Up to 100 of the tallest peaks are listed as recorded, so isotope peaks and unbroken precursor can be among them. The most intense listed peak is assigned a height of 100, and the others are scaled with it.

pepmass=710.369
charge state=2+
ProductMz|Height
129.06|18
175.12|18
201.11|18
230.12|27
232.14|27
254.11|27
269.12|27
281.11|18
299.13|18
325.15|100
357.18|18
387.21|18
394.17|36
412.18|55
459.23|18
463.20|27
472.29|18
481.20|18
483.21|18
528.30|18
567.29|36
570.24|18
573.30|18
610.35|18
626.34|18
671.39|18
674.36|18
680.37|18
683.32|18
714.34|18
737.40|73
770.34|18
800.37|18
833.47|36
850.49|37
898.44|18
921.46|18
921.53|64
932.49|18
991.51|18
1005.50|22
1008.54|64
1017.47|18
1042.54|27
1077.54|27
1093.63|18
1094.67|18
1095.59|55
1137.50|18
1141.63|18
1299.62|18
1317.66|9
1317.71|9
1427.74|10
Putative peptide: (-17.03)-QAAASSAIGLFC(+57.02)IK [very strong]
Mods: cyclisation to pyroglutamate on the N-terminus and carbamidomethylation on C12
Chemical formula: C63H102N16O19S
Calculated mass: 1418.7228 Da
Cleavages seen: 8 of 13
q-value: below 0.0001
Precursor neutral mass: 1418.723 Da
Identified fragments: 254.11 -> b3, 325.15 -> b4, 394.17 -> b5-H2O, 412.18 -> b5, 481.20 -> b6-H2O, 567.29 -> y4, 680.37 -> y5, 737.40 -> y6, 833.47 -> y7-NH3, 850.49 -> y7, 921.53 -> y8, 991.51 -> y9-NH3, 1008.54 -> y9, 1095.59 -> y10

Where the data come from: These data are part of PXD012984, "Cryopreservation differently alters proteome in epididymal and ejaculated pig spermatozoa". Taxonomy: Sus scrofa domesticus. The study compares the proteome of fresh and frozen-thawed boar spermatozoa taken from the cauda epididymis and from the ejaculate of the same boars, which differ in how well they survive freezing. Four sperm sources (fresh and frozen-thawed, epididymal and ejaculated) were quantified by SWATH with three technical replicates each. Experimental condition: material: spermatozoa. Protease for the digest: trypsin. Instrument | TripleTOF 5600.